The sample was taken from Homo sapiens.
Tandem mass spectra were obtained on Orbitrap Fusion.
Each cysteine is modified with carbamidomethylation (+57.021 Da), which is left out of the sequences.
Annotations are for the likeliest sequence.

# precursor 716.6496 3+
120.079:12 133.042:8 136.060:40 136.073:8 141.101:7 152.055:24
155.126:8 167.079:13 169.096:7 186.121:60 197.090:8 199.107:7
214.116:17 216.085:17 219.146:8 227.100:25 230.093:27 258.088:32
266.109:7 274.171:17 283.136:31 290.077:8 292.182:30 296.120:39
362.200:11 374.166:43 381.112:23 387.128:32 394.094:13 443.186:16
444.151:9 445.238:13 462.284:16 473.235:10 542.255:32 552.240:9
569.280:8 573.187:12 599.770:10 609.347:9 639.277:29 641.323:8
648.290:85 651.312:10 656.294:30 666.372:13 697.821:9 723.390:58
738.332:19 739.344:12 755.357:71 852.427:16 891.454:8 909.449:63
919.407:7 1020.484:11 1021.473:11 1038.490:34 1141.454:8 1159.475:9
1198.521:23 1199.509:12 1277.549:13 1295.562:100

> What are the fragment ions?
* 1295.562 = y12
* 648.290 = y12 2+
* 755.357 = b7-H3PO4
* 909.449 = y9
* 186.121 = a2
* 723.390 = y7
* 374.166 = internal PEF
* 1038.490 = y10
* 258.088 = internal PC
* 387.128 = internal PCE
* 283.136 = b3-H3PO4
* 656.294 = b6-H3PO4
* 292.182 = y2
* 639.277 = y12-H2O 2+
* 230.093 = internal PC-CO
* 227.100 = internal PE
* 381.112 = b3
* 1198.521 = y11
* 214.116 = b2
* 274.171 = y2-H2O
* 462.284 = y4
* 852.427 = y8
* 1277.549 = y12-H2O
* 394.094 = internal S(ph)PE
* 666.372 = y6
* 120.079 = F immonium
* 573.187 = internal PCEGE
* 1199.509 = y11 M+1
* 362.200 = y7 2+
* 1020.484 = y10-H2O
* 1021.473 = y10-NH3
* 473.235 = internal PEFV
* 599.770 = y11 2+
* 609.347 = y5
* 444.151 = internal PCEG
* 697.821 = y13 2+
* 290.077 = internal CE
* 891.454 = y9-H2O
* 197.090 = b2-NH3
* 155.126 = y1
* 133.042 = C(cam) immonium
* 199.107 = internal PE-CO

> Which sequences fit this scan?
1) NVS(ph)PEFVPCEGEGGFGLHK(+8)	0.99

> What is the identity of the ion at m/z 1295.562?
That's y12 at m/z 1295.562, in other words the last 12 residues (PCEGEGGFGLHK), charge 1+.

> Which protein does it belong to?
Centrosomal protein of 152 kDa (CEP152, O94986), residues 1459 to 1477.

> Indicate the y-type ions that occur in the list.
y1, y2, y4, y5, y6, y7, y8, y9, y10, y11, y12 and y13.

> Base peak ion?
m/z 1295.562, ion y12, the last 12 residues (PCEGEGGFGLHK), charge 1+.